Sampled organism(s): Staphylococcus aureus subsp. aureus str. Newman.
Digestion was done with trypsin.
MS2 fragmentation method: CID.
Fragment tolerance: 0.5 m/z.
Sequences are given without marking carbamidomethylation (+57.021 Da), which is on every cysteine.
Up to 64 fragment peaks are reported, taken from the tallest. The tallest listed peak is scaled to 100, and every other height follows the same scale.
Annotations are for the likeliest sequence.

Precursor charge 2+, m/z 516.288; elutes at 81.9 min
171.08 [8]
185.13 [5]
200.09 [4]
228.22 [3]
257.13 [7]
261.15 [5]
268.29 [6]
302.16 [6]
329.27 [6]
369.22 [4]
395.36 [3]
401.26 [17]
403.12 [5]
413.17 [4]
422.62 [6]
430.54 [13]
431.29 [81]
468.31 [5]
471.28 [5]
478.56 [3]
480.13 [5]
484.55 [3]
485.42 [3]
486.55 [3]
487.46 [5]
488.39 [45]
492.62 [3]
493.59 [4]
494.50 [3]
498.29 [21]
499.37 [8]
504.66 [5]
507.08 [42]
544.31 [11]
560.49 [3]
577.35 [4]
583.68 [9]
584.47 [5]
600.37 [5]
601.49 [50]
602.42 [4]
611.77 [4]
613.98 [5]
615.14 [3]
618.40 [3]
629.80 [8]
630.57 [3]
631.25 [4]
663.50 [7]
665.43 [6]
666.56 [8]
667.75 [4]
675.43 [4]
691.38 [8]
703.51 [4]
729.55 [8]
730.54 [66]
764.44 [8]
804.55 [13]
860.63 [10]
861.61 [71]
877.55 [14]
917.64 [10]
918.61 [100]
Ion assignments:
y2+ 268.29
b3+ 302.16
b4+ or y3+ 431.29
y4+ 488.39
p-H2O++ 507.08
b5+ 544.31
y5+ 601.49
y5+ iso1 602.42
y6+ 730.54
b7+ 764.44
y7+ 861.61
b8+ 877.55
y8+ 918.61
Putative peptide: IGMELGYIK[Label:13C(6)15N(2)], probability 99%
Formula: C41[13C]6H78N8[15N]2O13S | Theoretical neutral mass: 1030.5613 Da | Bonds covered: 7 of 8 | From protein: Ribonuclease J 1 (rnj1, Q99V09) | Position in protein: 265-273 | Precursor neutral mass: 1030.561 Da | Order not shown by the fragments: G6-Y7